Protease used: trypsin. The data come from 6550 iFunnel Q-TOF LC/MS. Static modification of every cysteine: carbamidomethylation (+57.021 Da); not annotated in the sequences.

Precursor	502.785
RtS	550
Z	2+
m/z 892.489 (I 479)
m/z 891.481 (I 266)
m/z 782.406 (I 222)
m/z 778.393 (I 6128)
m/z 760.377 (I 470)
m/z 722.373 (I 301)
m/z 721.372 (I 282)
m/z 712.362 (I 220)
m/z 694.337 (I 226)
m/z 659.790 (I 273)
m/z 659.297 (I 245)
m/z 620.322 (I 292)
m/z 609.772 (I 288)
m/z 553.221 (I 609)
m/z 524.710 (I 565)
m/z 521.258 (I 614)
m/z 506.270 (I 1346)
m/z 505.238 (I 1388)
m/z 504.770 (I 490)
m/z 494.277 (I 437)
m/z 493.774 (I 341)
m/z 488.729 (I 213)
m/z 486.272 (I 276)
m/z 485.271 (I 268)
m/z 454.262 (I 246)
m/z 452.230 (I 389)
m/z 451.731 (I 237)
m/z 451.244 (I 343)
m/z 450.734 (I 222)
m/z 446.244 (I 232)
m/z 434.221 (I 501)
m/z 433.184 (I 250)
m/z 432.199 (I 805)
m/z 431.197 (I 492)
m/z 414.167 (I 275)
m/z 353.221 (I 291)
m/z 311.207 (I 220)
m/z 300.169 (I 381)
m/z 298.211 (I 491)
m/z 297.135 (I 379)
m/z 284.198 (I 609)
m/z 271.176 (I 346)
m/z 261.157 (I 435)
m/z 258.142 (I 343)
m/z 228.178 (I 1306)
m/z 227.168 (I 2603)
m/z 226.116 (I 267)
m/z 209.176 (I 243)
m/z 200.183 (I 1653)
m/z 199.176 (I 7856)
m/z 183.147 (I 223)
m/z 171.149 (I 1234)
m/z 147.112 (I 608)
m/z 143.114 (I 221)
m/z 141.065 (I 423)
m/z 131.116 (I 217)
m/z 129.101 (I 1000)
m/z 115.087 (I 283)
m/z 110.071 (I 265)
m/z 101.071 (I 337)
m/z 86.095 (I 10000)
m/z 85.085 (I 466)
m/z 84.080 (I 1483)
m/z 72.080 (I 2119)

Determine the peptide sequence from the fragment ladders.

The precursor at m/z 502.785 with charge 2+ has a neutral mass of 1003.555 Da.

Here is the y series, read from the C-terminus and starting from water plus a proton (19.018):
y1 147.112: +128.094 = K
y? 434.221: +287.109 = perhaps T + W (order unknown)
y? 521.258: +87.037 = S
y? 620.322: +99.064 = V
y? 721.372: +101.050 = T
y? 778.393: +57.021 = G
y? 891.481: +113.088 = L/I
Last y ion to MH+: 113.08 = L/I

These singly charged ions give only part of the sequence: LLGTVS<287.109>K. I and L are not distinguished.

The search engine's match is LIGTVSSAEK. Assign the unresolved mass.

SAE accounts for the 287.109 gap (calc. 287.112).
Total: 1003.555 Da calculated, 1003.555 Da from the precursor.

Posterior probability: 99%
Identified fragments: V immonium 72.08, K-NH3 immonium 84.08, L/I immonium 86.10, y1-H2O 129.10, y1 147.11, y2-H2O 258.14, b3 284.20, y4 434.22, y9++ 446.24, parent-H2O++ 493.77, parent-NH3++ 494.28, y5 521.26, y6 620.32, y7 721.37, y8-H2O 760.38, y8 778.39, y9 891.48